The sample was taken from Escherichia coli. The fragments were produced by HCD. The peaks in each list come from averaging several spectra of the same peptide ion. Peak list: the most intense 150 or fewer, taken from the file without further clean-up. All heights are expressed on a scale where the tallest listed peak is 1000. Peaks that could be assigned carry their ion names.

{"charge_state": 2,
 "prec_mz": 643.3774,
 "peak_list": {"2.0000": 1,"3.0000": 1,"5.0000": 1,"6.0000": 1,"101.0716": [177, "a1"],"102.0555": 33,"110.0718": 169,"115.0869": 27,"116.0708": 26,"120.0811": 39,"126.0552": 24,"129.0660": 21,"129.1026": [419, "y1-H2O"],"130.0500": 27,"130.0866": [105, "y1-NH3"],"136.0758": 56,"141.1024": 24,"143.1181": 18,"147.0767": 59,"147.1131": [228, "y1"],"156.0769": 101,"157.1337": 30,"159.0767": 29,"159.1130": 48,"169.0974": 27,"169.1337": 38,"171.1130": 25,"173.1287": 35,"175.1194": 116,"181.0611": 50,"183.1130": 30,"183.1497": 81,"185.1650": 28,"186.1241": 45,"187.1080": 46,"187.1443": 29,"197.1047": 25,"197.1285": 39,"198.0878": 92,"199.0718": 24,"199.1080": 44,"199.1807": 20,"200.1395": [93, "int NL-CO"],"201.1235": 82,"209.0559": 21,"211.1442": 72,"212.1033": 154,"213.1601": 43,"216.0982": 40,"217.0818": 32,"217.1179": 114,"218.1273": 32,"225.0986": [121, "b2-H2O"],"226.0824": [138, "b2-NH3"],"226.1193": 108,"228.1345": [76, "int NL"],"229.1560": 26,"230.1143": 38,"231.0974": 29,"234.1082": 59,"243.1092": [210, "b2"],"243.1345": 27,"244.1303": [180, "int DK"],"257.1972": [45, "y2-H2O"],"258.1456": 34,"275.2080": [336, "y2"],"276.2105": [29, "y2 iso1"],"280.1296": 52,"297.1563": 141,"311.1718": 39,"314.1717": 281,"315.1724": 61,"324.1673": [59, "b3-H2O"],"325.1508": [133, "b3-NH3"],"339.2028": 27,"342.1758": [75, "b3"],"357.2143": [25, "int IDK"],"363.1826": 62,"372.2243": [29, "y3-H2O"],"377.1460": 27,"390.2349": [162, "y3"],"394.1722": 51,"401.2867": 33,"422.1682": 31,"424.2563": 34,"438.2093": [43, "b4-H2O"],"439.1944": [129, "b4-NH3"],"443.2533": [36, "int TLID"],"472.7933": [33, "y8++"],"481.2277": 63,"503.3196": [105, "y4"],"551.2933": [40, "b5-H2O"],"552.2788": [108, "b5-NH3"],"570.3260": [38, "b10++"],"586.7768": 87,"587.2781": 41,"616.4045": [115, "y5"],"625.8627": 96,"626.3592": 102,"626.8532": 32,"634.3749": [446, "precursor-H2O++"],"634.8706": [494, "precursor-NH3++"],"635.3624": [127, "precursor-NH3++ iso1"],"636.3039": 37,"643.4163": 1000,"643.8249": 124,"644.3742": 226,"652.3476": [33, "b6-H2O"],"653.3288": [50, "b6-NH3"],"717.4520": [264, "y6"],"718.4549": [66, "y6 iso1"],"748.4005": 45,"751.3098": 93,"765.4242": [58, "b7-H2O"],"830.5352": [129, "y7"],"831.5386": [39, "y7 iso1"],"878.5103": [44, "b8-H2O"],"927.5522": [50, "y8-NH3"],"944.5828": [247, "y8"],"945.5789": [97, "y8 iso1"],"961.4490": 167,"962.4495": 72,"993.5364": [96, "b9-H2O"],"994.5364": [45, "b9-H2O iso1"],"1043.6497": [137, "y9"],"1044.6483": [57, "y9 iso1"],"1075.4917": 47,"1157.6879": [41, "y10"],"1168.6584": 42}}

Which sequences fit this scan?
QNVNLTLIDKK (confidence 0.99)

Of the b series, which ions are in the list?
b2, b3 and b10.

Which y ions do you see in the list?
y1, y2, y3, y4, y5, y6, y7, y8, y9 and y10.

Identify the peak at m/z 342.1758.
The peak at m/z 342.1758 belongs to b3, i.e. the first 3 residues (QNV), charge 1+.